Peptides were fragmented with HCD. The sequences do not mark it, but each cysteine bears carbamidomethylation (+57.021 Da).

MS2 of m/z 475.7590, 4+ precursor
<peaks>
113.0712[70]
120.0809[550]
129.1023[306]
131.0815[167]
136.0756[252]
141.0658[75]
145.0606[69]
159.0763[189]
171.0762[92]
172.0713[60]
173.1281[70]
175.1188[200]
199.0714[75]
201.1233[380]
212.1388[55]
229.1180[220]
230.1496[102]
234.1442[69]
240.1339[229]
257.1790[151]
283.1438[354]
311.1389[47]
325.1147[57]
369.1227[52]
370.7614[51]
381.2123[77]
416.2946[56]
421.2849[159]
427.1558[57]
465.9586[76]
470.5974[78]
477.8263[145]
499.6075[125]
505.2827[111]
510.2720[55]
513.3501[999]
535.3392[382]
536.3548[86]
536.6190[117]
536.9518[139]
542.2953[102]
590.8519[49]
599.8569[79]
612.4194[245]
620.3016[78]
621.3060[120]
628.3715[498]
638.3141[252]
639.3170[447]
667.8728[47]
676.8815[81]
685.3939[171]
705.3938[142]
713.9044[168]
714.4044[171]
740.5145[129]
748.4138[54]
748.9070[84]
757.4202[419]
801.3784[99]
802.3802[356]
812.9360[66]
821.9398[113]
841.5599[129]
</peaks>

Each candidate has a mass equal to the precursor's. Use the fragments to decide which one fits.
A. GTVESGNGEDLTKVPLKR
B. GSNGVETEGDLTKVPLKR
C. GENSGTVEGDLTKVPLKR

Select A (GTVESGNGEDLTKVPLKR).

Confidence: near certain
What each peak is:
513.3501 y_4
628.3715 y_11(2+)
757.4202 y_14(2+)
535.3392 y_9(2+)
201.1233 int. TV
612.4194 y_5
240.1339 b_3-H2O
229.1180 int. VE
175.1188 y_1
159.0763 b_2
685.3939 y_12(2+)
714.4044 y_13(2+) iso1
713.9044 y_13(2+)
131.0815 a_2
421.2849 y_7(2+)
257.1790 y_4(2+)
477.8263 y_8(2+)
705.3938 y_13-NH3(2+)
841.5599 y_7
740.5145 y_6
821.9398 y_15(2+)
505.2827 y_14(3+)
230.1496 a_3
748.9070 y_14-NH3(2+)
676.8815 y_12-NH3(2+)
599.8569 y_10(2+)
141.0658 b_2-H2O
173.1281 int. TV-CO
145.0606 int. SG
812.9360 y_15-H2O(2+)
172.0713 int. GN
416.2946 y_3
748.4138 y_14-H2O(2+)
370.7614 y_6(2+)
590.8519 y_10-H2O(2+)